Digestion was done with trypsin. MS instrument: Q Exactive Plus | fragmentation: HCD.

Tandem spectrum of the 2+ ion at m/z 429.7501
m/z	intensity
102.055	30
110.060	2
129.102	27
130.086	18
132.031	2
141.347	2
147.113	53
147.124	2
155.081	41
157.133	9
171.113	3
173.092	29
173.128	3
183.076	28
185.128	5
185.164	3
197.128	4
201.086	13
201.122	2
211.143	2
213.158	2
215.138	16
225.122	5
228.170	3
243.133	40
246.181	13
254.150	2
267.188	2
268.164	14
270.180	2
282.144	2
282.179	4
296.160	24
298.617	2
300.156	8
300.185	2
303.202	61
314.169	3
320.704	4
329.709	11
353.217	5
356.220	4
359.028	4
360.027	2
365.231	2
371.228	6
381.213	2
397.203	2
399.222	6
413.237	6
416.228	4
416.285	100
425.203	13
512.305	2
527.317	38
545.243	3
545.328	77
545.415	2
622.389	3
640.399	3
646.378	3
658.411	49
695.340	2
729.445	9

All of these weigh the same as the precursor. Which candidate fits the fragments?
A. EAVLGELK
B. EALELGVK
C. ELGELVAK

B, sequence EALELGVK.

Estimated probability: 0.99
Matched peaks: 416.285 [y4+] | 545.328 [y5+] | 303.202 [y3+] | 147.113 [y1+] | 658.411 [y6+] | 243.133 [int(LE)] | 527.317 [y5-H2O+] | 102.055 [a1+] | 173.092 [a2+] | 183.076 [b2-H2O+] | 129.102 [y1-H2O+] | 296.160 [b3-H2O+] | 130.086 [y1-NH3+] | 215.138 [int(LE-CO)] | 246.181 [y2+] | 201.086 [b2+] | 425.203 [b4-H2O+] | 329.709 [y6++] | 157.133 [int(AL-CO)] | 729.445 [y7+] | 300.156 [int(ELG)] | 399.222 [int(ELGV)] | 413.237 [int(LELG)] | 225.122 [int(LE-H2O)] | 185.128 [int(AL)] | 320.704 [y6-H2O++] | 356.220 [y7-H2O++] | 640.399 [y6-H2O+] | 171.113 [int(LG)] | 314.169 [b3+] | 228.170 [y2-H2O+] | 270.180 [int(LGV)] | 282.144 [int(ELG-H2O)] | 365.231 [y7++]